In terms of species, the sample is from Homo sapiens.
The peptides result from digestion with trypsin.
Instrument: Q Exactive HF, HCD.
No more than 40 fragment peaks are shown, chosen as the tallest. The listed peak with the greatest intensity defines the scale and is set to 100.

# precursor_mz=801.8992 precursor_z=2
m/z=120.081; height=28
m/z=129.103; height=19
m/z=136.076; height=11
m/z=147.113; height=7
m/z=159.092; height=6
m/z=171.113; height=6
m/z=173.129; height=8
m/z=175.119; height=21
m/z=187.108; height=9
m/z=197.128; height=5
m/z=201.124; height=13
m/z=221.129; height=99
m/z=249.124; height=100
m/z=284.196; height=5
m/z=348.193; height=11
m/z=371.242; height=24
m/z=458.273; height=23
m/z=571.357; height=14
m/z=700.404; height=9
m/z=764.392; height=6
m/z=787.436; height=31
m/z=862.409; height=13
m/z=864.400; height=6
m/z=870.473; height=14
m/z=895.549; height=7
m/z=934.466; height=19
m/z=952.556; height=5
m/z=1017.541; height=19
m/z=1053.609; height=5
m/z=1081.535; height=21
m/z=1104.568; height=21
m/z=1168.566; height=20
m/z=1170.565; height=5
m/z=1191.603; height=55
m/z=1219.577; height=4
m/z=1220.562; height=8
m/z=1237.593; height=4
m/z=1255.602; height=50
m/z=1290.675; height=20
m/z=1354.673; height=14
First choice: TFVSSFM(+15.99)SELSPVR
Confidence: 0.99
PTMs: oxidation on M7 | Molecular formula: C71H111N17O23S | Bond coverage: 11 of 13 | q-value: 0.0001
Assignments: 120.081 immonium F, 173.129 int(LS-CO), 175.119 y1, 187.108 int(VS), 197.128 int(PV), 201.124 int(LS), 221.129 a2, 249.124 b2, 348.193 b3, 371.242 y3, 458.273 y4, 571.357 y5, 700.404 y6, 787.436 y7, 870.473 y8-CH4SO, 934.466 y8, 1017.541 y9-CH4SO, 1081.535 y9, 1104.568 y10-CH4SO, 1168.566 y10, 1191.603 y11-CH4SO, 1237.593 y11-H2O, 1255.602 y11, 1290.675 y12-CH4SO, 1354.673 y12